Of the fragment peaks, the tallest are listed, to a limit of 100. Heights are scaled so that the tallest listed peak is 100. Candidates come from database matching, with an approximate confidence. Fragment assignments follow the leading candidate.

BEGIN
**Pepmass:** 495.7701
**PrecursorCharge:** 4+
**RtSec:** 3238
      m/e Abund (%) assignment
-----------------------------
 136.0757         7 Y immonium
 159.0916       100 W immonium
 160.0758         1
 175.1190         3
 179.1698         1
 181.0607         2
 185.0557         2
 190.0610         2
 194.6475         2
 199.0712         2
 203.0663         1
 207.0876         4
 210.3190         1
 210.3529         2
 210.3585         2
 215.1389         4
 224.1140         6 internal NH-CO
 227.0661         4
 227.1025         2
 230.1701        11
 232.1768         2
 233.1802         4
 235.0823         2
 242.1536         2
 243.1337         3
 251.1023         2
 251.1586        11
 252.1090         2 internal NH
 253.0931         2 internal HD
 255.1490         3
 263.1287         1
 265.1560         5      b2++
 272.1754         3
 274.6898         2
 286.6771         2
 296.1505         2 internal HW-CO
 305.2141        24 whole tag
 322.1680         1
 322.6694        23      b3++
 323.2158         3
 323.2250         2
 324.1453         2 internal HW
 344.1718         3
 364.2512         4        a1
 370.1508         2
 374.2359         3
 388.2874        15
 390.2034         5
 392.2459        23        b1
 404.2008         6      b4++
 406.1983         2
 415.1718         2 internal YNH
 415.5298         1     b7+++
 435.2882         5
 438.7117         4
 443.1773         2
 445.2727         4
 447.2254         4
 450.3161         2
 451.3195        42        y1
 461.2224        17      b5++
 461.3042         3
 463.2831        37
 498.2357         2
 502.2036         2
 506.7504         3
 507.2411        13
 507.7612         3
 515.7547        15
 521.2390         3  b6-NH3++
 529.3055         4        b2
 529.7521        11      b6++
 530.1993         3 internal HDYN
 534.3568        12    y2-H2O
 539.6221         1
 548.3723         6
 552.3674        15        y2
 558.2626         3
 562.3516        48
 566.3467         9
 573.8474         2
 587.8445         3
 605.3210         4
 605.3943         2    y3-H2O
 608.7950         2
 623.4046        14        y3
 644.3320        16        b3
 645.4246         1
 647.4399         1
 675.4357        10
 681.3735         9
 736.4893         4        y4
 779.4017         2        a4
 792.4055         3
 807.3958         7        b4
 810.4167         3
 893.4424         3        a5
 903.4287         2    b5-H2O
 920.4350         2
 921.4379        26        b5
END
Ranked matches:
1. [TMTpro]-SHDYNHWLATK[TMTpro] (confidence 99%)
Modified residues: a TMTpro tag on the N-terminus and a TMTpro tag on K11
Calculated monoisotopic mass: 1979.0510 Da
Precursor error: +0.1 ppm
Intensity explained: 54%
From protein: Carbamoyl-phosphate synthase [ammonia], mitochondrial (Cps1, P07756)
Protein positions: 137-147
Organism: Rattus norvegicus
Precursor neutral mass: 1979.051 Da
Peptide ends: one end was not made by the enzyme
Order not fixed by the main ion series: none

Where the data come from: The sample analysed here came from Rattus norvegicus. Experimental condition: strain: Wistar (RjHan:WI), male; material: liver; fraction: 2. Cleavage enzyme: trypsin. Acquisition details: instrument Q Exactive HF, fragmentation HCD.